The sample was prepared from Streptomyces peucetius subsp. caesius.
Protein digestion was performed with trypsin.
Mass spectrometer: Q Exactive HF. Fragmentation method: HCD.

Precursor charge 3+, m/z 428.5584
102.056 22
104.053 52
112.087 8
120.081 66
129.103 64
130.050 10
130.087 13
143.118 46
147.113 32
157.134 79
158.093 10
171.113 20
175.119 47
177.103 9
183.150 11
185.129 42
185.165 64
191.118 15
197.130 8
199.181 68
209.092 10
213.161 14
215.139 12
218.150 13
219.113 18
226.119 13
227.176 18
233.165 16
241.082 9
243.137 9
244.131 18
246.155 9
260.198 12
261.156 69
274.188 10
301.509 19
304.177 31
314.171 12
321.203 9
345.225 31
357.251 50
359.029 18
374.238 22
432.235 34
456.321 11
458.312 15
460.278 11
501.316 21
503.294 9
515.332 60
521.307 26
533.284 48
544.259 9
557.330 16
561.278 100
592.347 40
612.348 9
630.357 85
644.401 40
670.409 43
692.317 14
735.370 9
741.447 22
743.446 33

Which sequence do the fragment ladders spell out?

For precursor m/z 428.5584 and charge 3+: neutral mass 1282.653 Da.

Reading from the C-terminal end, the y series starts at water plus a proton (19.018):
y1 147.113: +128.095 = K
y2 261.156: +114.043 = N
y3 374.238: +113.082 = L/I
y4 521.307: +147.069 = F
y5 592.347: +71.040 = A
From the last y ion to the whole peptide (MH+): 691.31 = residues not identified by this step

b ladder, read from the N-terminal end, beginning with a proton (1.007):
b2 304.177: +303.170 = perhaps F + R (order unknown)
b3 432.235: +128.058 = Q
b4 561.278: +129.043 = E
b5 692.317: +131.039 = M

Reading, N- to C-terminus: <gap 303.170>QEMAFLNK (unresolved stretches are given as masses). L is written for L/I.

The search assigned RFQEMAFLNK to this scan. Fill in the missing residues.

303.170 Da is RF, whose residues add up to 303.170.
The whole peptide comes to 1282.649 Da, against 1282.653 measured.

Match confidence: 0.99
Annotation: 561.278 [b4] | 261.156 [y2] | 120.081 [Imm-F] | 129.103 [y1-H2O] | 104.053 [Imm-M] | 533.284 [a4] | 592.347 [y5] | 432.235 [b3] | 147.113 [y1] | 304.177 [b2] | 521.307 [y4] | 374.238 [y3] | 102.056 [Imm-E] | 244.131 [y2-NH3] | 692.317 [b5] | 130.087 [y1-NH3] | 503.294 [y4-H2O] | 112.087 [Imm-R-NH3]
Looks chimeric with: LALEAPLK (2+), giving 185.129 [b2] | 260.198 [y2] | 357.251 [y3] | 557.330 [y5] | 670.409 [y6] | 741.447 [y7]